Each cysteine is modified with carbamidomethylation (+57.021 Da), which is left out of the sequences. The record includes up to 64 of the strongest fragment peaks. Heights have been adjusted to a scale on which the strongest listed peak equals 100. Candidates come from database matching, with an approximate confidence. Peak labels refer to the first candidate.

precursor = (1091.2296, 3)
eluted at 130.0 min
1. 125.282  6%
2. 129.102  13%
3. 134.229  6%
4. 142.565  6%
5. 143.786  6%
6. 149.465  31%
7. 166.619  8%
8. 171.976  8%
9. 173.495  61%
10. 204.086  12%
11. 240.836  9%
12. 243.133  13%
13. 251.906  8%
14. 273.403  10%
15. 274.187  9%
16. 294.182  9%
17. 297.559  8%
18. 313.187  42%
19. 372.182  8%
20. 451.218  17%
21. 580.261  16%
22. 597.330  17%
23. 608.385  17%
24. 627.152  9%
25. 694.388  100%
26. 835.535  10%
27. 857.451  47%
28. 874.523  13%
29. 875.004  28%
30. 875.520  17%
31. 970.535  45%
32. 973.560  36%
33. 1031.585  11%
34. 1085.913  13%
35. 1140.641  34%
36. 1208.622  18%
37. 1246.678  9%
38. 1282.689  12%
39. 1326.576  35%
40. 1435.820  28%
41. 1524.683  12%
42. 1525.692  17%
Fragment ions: 274.187 = y2 | 597.330 = y5 | 694.388 = y6 | 857.451 = y7 | 970.535 = y8 | 1140.641 = y10 | 1435.820 = y13 | 973.560 = y18 2+ | 1246.678 = y23 2+ | 451.218 = b4 | 580.261 = b5 | 1326.576 = b12 | 294.182 = a3 | 243.133 = int IE | 313.187 = int PSK
ID: [Gln->pyro-Glu]-QPIEEEASSKEDPTPSKPVVGIIYPPPEVR (confidence 0.90)
Theoretical neutral mass: 3270.6660 Da | Precursor error: +0.3 ppm | Backbone bonds with an ion: 11 of 29 | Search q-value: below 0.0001 | Observed mass: 3270.667 Da

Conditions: Organism(s): Mus musculus. Digestion: trypsin. Instrument: Orbitrap Fusion Lumos (fragmentation by HCD).